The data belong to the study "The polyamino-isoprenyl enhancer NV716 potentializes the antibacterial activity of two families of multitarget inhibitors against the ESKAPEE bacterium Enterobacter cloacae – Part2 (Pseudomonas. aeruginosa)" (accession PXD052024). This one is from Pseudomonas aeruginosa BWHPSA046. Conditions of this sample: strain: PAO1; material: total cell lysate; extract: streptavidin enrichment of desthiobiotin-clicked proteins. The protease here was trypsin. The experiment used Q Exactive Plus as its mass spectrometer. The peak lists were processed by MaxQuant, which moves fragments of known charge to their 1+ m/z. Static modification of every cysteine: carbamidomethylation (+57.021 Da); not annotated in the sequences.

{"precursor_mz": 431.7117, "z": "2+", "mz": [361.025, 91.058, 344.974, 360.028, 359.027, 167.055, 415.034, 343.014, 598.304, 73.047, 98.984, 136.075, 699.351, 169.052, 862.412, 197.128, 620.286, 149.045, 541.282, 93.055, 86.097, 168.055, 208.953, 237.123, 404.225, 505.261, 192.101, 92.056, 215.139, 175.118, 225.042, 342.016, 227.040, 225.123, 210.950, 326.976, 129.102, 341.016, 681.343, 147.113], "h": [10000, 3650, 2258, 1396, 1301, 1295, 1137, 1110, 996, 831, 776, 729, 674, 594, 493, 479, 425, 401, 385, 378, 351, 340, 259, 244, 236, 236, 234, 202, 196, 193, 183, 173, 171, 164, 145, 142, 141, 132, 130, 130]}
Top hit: YTGHTQR - 0.90
PTMs: none
Chemical formula: C36H55N13O12
Explained intensity: 12%
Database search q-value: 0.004
Taxon: Pseudomonas aeruginosa
Observed mass: 861.409 Da
Cleavage: one end was not made by the enzyme
Order not shown by the fragments: T5-Q6
Peak labels: [(175.118, "y1"), (404.225, "y3"), (541.282, "y4"), (598.304, "y5"), (699.351, "y6"), (681.343, "y6-H2O"), (237.123, "a2"), (862.412, "p"), (136.075, "immonium Y")]